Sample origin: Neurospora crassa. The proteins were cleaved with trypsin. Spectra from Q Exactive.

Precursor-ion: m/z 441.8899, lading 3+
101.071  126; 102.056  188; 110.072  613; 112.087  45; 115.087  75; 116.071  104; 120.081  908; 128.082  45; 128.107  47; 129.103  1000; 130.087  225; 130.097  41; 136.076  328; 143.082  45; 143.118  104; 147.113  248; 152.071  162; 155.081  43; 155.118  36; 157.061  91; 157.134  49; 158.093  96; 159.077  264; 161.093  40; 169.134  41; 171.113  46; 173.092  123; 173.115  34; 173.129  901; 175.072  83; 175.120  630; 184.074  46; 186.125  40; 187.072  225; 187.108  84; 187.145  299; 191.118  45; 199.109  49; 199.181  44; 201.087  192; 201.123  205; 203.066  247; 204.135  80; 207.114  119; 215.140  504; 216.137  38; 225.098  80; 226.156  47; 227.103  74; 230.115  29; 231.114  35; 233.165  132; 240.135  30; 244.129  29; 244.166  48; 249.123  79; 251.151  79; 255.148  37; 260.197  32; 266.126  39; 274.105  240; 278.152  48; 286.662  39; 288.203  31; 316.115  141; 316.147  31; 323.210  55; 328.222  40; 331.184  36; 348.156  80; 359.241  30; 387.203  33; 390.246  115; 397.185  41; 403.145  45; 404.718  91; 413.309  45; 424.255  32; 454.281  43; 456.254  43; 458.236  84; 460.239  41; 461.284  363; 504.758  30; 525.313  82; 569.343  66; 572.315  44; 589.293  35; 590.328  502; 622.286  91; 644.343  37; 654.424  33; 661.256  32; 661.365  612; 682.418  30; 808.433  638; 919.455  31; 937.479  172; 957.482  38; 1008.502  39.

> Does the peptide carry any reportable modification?
No.

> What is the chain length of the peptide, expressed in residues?
The peptide is 12 residues long.

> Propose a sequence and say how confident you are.
  LSDAEFAEASKR (0.99)

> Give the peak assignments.
* 102.056 = Imm-E
* 112.087 = Imm-R-NH3
* 120.081 = Imm-F
* 158.093 = y1-NH3
* 173.129 = a2
* 175.120 = y1
* 201.123 = b2
* 274.105 = int SDA
* 286.662 = y5-H2O^2
* 316.115 = int DAE
* 316.147 = b3
* 331.184 = y6^2
* 348.156 = int AEF
* 390.246 = y3
* 403.145 = int SDAE
* 404.718 = y7^2
* 460.239 = y8-H2O^2
* 461.284 = y4
* 504.758 = y9^2
* 572.315 = y5-H2O
* 590.328 = y5
* 644.343 = y6-NH3
* 661.365 = y6
* 808.433 = y7
* 919.455 = y8-H2O
* 937.479 = y8
* 1008.502 = y9

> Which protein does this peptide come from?
Uncharacterized protein (NCU01555, Q1K4Y1), residues 177 to 188.

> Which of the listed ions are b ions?
b2 and b3.

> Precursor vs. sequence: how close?
The m/z should be 441.8895 in theory, so the error is +0.9 ppm.